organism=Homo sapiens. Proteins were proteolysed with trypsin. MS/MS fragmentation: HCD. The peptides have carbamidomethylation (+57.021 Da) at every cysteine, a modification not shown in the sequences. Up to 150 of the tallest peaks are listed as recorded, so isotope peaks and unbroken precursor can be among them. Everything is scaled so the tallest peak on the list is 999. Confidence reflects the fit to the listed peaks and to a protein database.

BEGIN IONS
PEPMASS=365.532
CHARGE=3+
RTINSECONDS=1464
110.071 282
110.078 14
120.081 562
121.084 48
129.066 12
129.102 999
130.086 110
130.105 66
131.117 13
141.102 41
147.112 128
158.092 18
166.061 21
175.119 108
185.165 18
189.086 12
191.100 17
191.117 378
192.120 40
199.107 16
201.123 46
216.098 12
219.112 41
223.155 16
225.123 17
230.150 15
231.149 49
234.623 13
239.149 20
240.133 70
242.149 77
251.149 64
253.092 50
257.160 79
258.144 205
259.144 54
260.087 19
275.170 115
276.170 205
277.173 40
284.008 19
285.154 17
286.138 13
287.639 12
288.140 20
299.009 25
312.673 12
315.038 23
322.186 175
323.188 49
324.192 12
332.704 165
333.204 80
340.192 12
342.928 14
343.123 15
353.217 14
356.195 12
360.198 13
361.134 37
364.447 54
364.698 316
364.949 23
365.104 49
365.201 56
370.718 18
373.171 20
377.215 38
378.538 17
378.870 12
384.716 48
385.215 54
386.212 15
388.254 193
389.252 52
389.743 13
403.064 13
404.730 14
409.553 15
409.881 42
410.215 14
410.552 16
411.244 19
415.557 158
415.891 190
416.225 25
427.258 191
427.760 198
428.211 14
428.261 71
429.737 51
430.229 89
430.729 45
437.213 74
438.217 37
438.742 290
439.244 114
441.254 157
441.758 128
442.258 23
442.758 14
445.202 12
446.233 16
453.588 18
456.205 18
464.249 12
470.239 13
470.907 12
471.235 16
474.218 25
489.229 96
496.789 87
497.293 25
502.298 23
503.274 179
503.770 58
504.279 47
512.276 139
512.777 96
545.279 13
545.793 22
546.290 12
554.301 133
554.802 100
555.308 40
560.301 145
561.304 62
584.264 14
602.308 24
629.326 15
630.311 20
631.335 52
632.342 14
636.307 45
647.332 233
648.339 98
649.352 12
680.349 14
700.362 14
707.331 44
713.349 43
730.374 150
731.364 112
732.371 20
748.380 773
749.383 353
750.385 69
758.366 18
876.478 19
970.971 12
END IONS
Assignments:
147.112	y1 +K
275.170	y2 +Q
388.254	y3 +L
560.301	y5 +GD
647.332	y6 +S
748.380	y7 +T
876.478	y8 +K
438.742	y8^2+
512.276	y9^2+ +F
219.112	b2 +AF
707.331	b7
129.102	y1-H2O
130.086	y1-NH3
257.160	y2-H2O
258.144	y2-NH3
629.326	y6-H2O
630.311	y6-NH3
730.374	y7-H2O
429.737	y8-H2O^2+
430.229	y8-NH3^2+
191.117	a2
189.086	internal-TS
230.150	internal-KT
242.149	internal-LQ
260.087	internal-SGD
276.170	internal-FK
286.138	internal-GDL
361.134	internal-TSGD
373.171	internal-SGDL
377.215	internal-FKT
464.249	internal-FKTS
120.081	immonium F
121.084	immonium F isotope
130.105	y1-H2O isotope
192.120	a2 isotope
259.144	y2-NH3 isotope
277.173	internal-FK isotope
430.729	y8-NH3^2+ isotope
439.244	y8^2+ isotope
512.777	y9^2+ isotope
561.304	y5 isotope
648.339	y6 isotope
749.383	y7 isotope
750.385	y7 2nd isotope
Ranked matches:
* AFKTSGDLQK	99%
PTMs: none
Chemical formula: C48H79N13O16
Calculated mass: 1093.5768 Da
Matched intensity: 55%
Bond coverage: 8 of 9
Taxon: Homo sapiens
Neutral mass: 1093.574 Da
Order not fixed by the main ion series: G6-D7